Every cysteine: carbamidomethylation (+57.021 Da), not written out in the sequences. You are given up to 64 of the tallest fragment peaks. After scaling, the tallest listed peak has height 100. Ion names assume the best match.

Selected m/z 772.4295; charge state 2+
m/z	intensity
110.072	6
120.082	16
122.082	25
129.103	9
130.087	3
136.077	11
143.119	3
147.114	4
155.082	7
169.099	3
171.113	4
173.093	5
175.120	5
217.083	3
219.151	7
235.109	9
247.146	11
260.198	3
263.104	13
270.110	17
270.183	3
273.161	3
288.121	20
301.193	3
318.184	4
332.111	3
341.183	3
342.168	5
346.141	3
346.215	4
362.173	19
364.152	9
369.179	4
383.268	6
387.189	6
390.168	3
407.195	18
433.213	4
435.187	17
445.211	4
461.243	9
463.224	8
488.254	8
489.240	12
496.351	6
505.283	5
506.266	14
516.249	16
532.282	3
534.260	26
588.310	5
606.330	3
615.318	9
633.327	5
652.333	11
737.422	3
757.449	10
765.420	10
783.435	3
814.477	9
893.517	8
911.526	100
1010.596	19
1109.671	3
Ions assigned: 147.114 is y1; 260.198 is y2; 757.449 is y7; 814.477 is y8; 911.526 is y9; 1010.596 is y10; 1109.671 is y11; 173.093 is b2; 288.121 is b3; 435.187 is b4; 534.260 is b5; 633.327 is b6; 129.103 is y1-18; 130.087 is y1-17; 893.517 is y9-18; 155.082 is b2-18; 270.110 is b3-18; 516.249 is b5-18; 615.318 is b6-18; 407.195 is a4; 506.266 is a5; 217.083 is internal-TD; 219.151 is internal-FV-28; 235.109 is internal-DF-28; 247.146 is internal-FV; 263.104 is internal-DF; 346.141 is internal-TDF-18; 346.215 is internal-FVV; 362.173 is internal-DFV; 364.152 is internal-TDF; 461.243 is internal-DFVV; 463.224 is internal-TDFV; 120.082 is F immonium
Suggested sequence: ATDFVVPGPGTLEIK, firm, 99%
Modified residues: none; Monoisotopic mass: 1542.8294 Da; Error: +9.8 ppm; Share of listed intensity explained: 71%; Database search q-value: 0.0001; Protein: Isocitrate dehydrogenase [NADP] (8051027, B7PFJ2); Stretches of unproven order: A1-T2, P9-E13

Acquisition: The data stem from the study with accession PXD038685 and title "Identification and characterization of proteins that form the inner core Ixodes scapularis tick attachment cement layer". The study covers Ixodes scapularis and Oryctolagus cuniculus. Sample conditions: extract: urea protein extract, trypsin digest. Protease for the digest: trypsin. The experiment used Q Exactive HF as its mass spectrometer.